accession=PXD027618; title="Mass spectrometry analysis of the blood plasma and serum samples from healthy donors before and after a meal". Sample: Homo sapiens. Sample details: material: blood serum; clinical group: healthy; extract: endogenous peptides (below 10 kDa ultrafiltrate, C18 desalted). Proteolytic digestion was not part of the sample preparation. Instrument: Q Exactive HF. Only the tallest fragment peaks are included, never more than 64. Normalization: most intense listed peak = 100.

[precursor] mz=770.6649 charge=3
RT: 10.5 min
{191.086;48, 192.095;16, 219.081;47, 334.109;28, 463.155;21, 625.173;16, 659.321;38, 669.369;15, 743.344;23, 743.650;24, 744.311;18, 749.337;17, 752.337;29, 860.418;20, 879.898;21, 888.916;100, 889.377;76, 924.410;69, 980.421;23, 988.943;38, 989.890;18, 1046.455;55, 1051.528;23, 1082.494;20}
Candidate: M[Oxidation]ADEAGSEADHEGTHSTKRGHA
Confidence: 90%
Mods: oxidation on M1; Error: +0.1 ppm; Explained intensity: 68%; Cleavages seen: 7 of 21; Protein match: Fibrinogen alpha chain (FGA, P02671); Location: 603-624; Neutral mass: 2308.973 Da; Residues the ladder does not order: M1-A2, G6-D10, H11-E12, G13-S16, T17-A22
Labelled peaks:
  191.086 a2
  219.081 b2
  334.109 b3
  463.155 b4
  659.321 y12^2+
  669.369 y6
  743.344 y14-H2O^2+
  879.898 y17-H2O^2+
  888.916 y17^2+
  924.410 y18^2+
  980.421 y19-NH3^2+
  988.943 y19^2+
  1046.455 y20^2+
  1051.528 y10